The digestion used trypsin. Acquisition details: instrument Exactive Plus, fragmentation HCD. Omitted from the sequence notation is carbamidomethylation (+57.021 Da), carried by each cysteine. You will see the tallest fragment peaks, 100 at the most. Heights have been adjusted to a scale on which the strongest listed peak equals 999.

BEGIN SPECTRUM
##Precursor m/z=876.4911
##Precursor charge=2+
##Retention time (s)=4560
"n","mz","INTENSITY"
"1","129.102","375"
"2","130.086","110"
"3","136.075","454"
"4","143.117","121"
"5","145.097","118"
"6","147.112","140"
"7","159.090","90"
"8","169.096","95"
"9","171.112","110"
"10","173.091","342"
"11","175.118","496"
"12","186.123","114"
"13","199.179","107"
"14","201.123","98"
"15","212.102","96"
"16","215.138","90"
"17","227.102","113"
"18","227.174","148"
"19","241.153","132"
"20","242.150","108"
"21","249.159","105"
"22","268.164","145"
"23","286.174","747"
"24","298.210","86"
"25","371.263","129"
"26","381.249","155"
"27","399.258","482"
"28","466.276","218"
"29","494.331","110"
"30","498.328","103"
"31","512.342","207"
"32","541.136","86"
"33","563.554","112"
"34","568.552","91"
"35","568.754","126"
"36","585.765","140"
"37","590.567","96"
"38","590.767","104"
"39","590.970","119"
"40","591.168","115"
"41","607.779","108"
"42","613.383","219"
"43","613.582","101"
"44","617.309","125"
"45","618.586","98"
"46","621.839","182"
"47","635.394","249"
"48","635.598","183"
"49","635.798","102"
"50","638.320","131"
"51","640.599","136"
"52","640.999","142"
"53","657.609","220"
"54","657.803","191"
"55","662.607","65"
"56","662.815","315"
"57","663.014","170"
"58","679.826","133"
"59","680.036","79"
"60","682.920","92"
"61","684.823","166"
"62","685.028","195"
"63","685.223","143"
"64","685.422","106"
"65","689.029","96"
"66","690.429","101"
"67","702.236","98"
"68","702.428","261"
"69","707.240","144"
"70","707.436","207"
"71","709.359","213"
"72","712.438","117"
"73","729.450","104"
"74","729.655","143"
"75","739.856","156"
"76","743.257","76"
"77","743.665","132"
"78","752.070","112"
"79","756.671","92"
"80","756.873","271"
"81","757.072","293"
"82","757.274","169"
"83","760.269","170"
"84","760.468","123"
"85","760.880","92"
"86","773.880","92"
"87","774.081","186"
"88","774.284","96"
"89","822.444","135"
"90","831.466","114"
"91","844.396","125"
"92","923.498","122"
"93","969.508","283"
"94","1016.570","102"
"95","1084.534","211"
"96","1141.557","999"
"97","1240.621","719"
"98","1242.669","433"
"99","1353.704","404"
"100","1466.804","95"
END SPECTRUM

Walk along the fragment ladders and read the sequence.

From precursor m/z 876.4911 and charge 2+, the neutral mass comes to 1750.968 Da.

The y series is read from the C-terminus and starts from water plus a proton (19.018):
y1 175.118: +156.100 = R
y3 466.276: +291.158 = a gap that may be K + Y (this step gives no order)
y5 638.320: +172.044 = a gap that may be D + G (this step gives no order)
y6 709.359: +71.039 = A
y7 822.444: +113.085 = L/I
y8 969.508: +147.064 = F
y9 1084.534: +115.026 = D
y10 1141.557: +57.023 = G
y11 1240.621: +99.064 = V
y12 1353.704: +113.083 = L/I
y13 1466.804: +113.100 = L/I
Difference between MH+ and the last y ion: 285.17 = residues left unassigned

With a proton (1.007) as the starting point, the b ladder from the N-terminus reads:
b2 173.091: +172.084 = a gap that may be A + T (this step gives no order)
b3 286.174: +113.083 = L/I
b4 399.258: +113.084 = L/I
b5 512.342: +113.084 = L/I

The steps fix [172.084 Da]LLLVGDFLA[172.044 Da][291.158 Da]R, where a mass stands for residues that they leave open. L = Leu or Ile.

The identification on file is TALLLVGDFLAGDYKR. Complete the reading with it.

The gap of 172.084 is TA, calculated 172.085.
The gap of 172.044 is GD, calculated 172.048.
The gap of 291.158 is YK, calculated 291.158.
Peptide mass: 1750.962 Da (calculated).

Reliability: confident, 99%
Interpreted peaks: 1141.56 y10, 286.17 b3, 1240.62 y11, 175.12 y1, 399.26 b4, 136.08 Imm-Y, 1353.70 y12, 173.09 b2, 969.51 y8, 466.28 y3, 709.36 y6, 1084.53 y9, 512.34 b5, 381.25 b4-H2O, 268.16 b3-H2O, 822.44 y7, 638.32 y5, 371.26 a4, 145.10 a2, 494.33 b5-H2O, 242.15 int(LAG), 1466.80 y13, 298.21 int(ALL)